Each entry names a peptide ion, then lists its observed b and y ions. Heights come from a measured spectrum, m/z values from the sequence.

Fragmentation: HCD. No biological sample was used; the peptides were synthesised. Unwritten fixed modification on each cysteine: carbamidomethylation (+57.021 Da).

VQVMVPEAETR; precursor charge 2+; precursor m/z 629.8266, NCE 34
175.119 262 (y1)
228.134 718 (b2)
276.167 113 (y2)
327.203 354 (b3)
351.674 38 (y6 2+)
458.243 80 (b4)
476.246 106 (y4)
605.289 30 (y5)
702.342 999 (y6)
783.407 16 (b7)
801.410 277 (y7)
932.451 574 (y8)
1031.519 855 (y9)

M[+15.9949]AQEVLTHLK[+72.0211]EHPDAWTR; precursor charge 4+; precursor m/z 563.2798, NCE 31
175.119 333 (y1)
219.080 256 (b2)
276.167 69 (y2)
347.138 107 (b3)
373.185 999 (y6 2+)
441.714 85 (y7 2+)
462.246 97 (y3)
476.181 81 (b4)
487.913 288 (y11 3+)
502.585 33 (b12 3+)
506.236 54 (y8 2+)
521.595 267 (y12 3+)
533.283 465 (y4)
559.290 360 (y13 3+)
573.279 39 (b14 3+)
575.249 53 (b5)
592.313 228 (y14 3+)
606.294 394 (y9 2+)
635.327 115 (y15 3+)
648.310 313 (y5)
662.836 410 (y10 2+)
678.013 48 (y16 3+)
684.845 33 (b11 2+)
701.692 212 (y17 3+)
731.365 504 (y11 2+)
745.363 775 (y6)
753.375 45 (b12 2+)
781.889 270 (y12 2+)
789.381 23 (b7)
838.431 170 (y13 2+)
882.422 157 (y7)
887.965 54 (y14 2+)
952.487 152 (y15 2+)
1011.464 63 (y8)
1016.516 7 (y16 2+)
1211.580 70 (y9)
1239.640 27 (b10)
1324.664 3 (y10)
1368.683 34 (b11)

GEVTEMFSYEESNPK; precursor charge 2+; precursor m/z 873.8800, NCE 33
147.113 142 (y1)
187.071 727 (b2)
244.166 501 (y2)
286.140 275 (b3)
358.208 301 (y3)
387.187 237 (b4)
445.241 377 (y4)
516.230 129 (b5)
574.283 241 (y5)
647.271 30 (b6)
703.326 333 (y6)
794.339 49 (b7)
866.389 392 (y7)
953.421 999 (y8)
1100.490 973 (y9)
1231.530 707 (y10)
1360.573 410 (y11)
1461.620 354 (y12)

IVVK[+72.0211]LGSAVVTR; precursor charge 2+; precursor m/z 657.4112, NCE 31
175.119 163 (y1)
213.160 612 (b2)
276.167 58 (y2)
312.228 72 (b3)
375.235 76 (y3)
474.303 77 (y4)
501.801 88 (y9 2+)
512.344 117 (b4)
545.341 67 (y5)
551.335 87 (y10 2+)
600.869 21 (y11 2+)
625.428 35 (b5)
632.373 120 (y6)
689.394 999 (y7)
769.482 5 (b7)
802.478 809 (y8)
840.519 6 (b8)
939.587 3 (b9)
1002.594 388 (y9)
1101.663 370 (y10)
1200.731 19 (y11)

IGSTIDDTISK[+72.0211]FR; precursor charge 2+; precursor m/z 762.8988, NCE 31
171.113 252 (b2)
175.119 171 (y1)
258.145 130 (b3)
322.187 99 (y2)
359.193 170 (b4)
472.277 44 (b5)
522.303 150 (y3)
583.806 26 (y9 2+)
587.304 97 (b6)
609.336 410 (y4)
677.846 5 (y11 2+)
722.420 197 (y5)
803.378 30 (b8)
823.467 242 (y6)
938.494 320 (y7)
1053.521 999 (y8)
1166.605 393 (y9)
1203.610 8 (b11)
1267.653 91 (y10)
1354.685 78 (y11)
1411.706 141 (y12)

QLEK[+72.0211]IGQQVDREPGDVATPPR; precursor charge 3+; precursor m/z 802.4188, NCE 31
175.119 334 (y1)
242.150 40 (b2)
272.172 999 (y2)
286.158 47 (b4 2+)
369.224 44 (y3)
371.193 65 (b3)
470.272 138 (y4)
541.309 51 (y5)
571.309 42 (b4)
597.815 27 (y11 2+)
606.317 5 (b10 2+)
655.328 46 (y12 2+)
684.367 19 (b11 2+)
704.863 28 (y13 2+)
741.414 6 (b6)
755.405 6 (y7)
768.892 5 (y14 2+)
797.415 52 (b13 2+)
861.432 184 (y16 2+)
909.479 21 (y9)
917.974 115 (y17 2+)
1018.032 26 (y18 2+)
1019.016 32 (b18 2+)
1082.553 69 (y19 2+)
1139.095 4 (y20 2+)

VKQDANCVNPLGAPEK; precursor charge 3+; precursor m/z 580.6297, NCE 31
147.113 193 (y1)
187.108 19 (y3 2+)
228.171 117 (b2)
236.132 5 (b4 2+)
271.650 4 (b5 2+)
276.155 47 (y2)
307.679 14 (y6 2+)
328.672 87 (b6 2+)
356.205 431 (y7 2+)
356.229 20 (b3)
373.208 611 (y3)
408.687 173 (b7 2+)
413.227 37 (y8 2+)
458.221 15 (b8 2+)
501.267 551 (y5)
515.243 87 (b9 2+)
542.293 95 (b5)
563.769 57 (b10 2+)
614.351 180 (y6)
635.316 5 (y12 2+)
648.822 8 (b12 2+)
656.336 124 (b6)
711.404 999 (y7)
816.367 253 (b7)
825.446 434 (y8)
915.435 97 (b8)
924.515 53 (y9)
1029.478 72 (b9)
1084.546 8 (y10)

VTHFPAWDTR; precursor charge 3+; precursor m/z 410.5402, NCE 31
175.119 596 (y1)
201.123 138 (b2)
243.129 98 (b4 2+)
276.167 999 (y2)
289.140 41 (y4 2+)
291.655 103 (b5 2+)
327.174 71 (b6 2+)
338.182 305 (b3)
373.185 44 (y6 2+)
391.194 353 (y3)
485.251 325 (b4)
515.249 7 (y8 2+)
565.773 20 (y9 2+)
577.273 344 (y4)
582.303 31 (b5)
648.310 115 (y5)
653.341 178 (b6)
745.363 122 (y6)
892.431 69 (y7)